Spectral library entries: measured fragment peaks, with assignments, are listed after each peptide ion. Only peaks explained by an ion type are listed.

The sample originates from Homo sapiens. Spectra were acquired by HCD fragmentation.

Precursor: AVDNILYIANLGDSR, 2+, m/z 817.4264
143.117	22	a2
171.112	17	b2
175.118	11	y1
200.139	8	int(NI-CO)
228.134	8	int(NI)
230.076	29	int(DN)
262.150	100	y2
286.139	8	b3
329.145	7	int(VDN)
341.217	6	int(NIL)
343.160	29	int(DNI)
377.177	6	y3
383.155	9	b4-NH3
400.181	17	b4
434.198	10	y4
485.271	10	a5
496.239	16	b5-NH3
513.266	23	b5
547.281	9	y5
609.322	9	b6-NH3
644.298	6	y6-NH3
661.323	25	y6
732.361	55	y7
845.444	49	y8
1008.507	71	y9
1121.591	63	y10
Conf.: 0.99

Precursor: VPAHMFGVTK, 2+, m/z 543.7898
110.071	11	immonium H
120.081	13	immonium F
129.102	24	y1-H2O
130.086	11	y1-NH3
141.102	6	int(PA-CO)
147.113	18	y1
169.097	4	int(PA)
169.133	13	a2
197.128	14	b2
248.160	17	y2
268.166	3	b3
306.156	7	int(PAH)
404.250	6	y4
410.212	32	y7^2+
445.727	10	y8^2+
494.257	100	y9^2+
551.319	15	y5
682.358	23	y6
740.355	9	b7
819.421	17	y7
839.418	6	b8
890.455	27	y8
987.507	12	y9
Conf.: 0.99

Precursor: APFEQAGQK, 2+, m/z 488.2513
120.082	14	immonium F
129.103	11	y1-H2O
130.087	4	y1-NH3
141.103	32	a2
147.114	8	y1
169.098	22	b2
217.135	20	int(PF-CO)
245.130	10	int(PF)
249.124	6	int(FE-CO)
257.125	2	int(QAG)
258.146	3	y2-NH3
275.173	2	y2
277.120	5	int(FE)
316.167	4	b3
332.194	11	y3
374.172	7	int(PFE)
385.183	2	int(QAGQ)
403.233	13	y4
405.176	3	int(FEQ)
443.727	4	y8-H2O^2+
444.221	6	y8-NH3^2+
445.212	3	b4
452.732	100	y8^2+
502.233	4	int(PFEQ)
514.267	9	y5-NH3
531.292	17	y5
573.269	5	b5
642.323	7	y6-H2O
644.311	3	b6
660.334	42	y6
790.377	3	y7-NH3
807.402	74	y7
904.453	8	y8
Conf.: 0.99